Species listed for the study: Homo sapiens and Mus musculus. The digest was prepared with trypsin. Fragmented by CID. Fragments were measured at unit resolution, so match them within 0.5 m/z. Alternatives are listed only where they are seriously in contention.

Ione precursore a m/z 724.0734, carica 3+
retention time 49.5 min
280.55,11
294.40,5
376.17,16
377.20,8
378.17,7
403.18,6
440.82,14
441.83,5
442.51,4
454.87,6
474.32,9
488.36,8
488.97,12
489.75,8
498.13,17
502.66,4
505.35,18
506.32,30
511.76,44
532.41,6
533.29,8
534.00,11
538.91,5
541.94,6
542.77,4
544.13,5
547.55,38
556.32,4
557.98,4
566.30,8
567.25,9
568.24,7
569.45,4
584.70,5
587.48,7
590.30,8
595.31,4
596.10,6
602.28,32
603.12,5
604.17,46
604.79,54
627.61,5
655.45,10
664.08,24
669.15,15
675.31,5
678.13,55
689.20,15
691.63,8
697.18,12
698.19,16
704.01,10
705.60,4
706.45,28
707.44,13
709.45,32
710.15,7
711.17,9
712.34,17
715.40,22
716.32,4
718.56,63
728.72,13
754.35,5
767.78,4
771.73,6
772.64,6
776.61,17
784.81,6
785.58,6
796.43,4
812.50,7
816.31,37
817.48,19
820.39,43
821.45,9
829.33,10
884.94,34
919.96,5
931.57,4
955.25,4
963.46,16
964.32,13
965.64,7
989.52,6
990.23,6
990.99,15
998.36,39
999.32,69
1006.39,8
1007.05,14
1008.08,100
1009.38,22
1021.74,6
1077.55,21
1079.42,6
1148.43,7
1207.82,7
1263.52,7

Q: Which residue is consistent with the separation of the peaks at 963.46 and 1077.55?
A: With a residue mass of 114.04, asparagine (N) matches the gap of 114.09.

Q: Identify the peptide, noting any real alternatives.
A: {"(tmt)-K(tmt)YGTNANFTLAQLDR": 0.99}

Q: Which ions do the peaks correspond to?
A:
y(3) +LDR	403.18
y(5) +AQ	602.28
y(6) +L	715.40
y(7) +T	816.31
y(8) +F	963.46
y(9) +N	1077.55
y(13)^2+	711.17
b(1) +(tmt)-K(tmt)	587.48
b(5)^2+	511.76
b(6)^2+ +A	547.55
b(7) +N	1207.82
b(7)^2+	604.79
b(8)^2+ +F	678.13
b(9)^2+ +T	728.72
b(11)^2+ +LA	820.39
b(12)^2+ +Q	884.94
b(14)^2+ +LD	998.36
y(5) isotope	603.12
y(6) isotope	716.32
y(7) isotope	817.48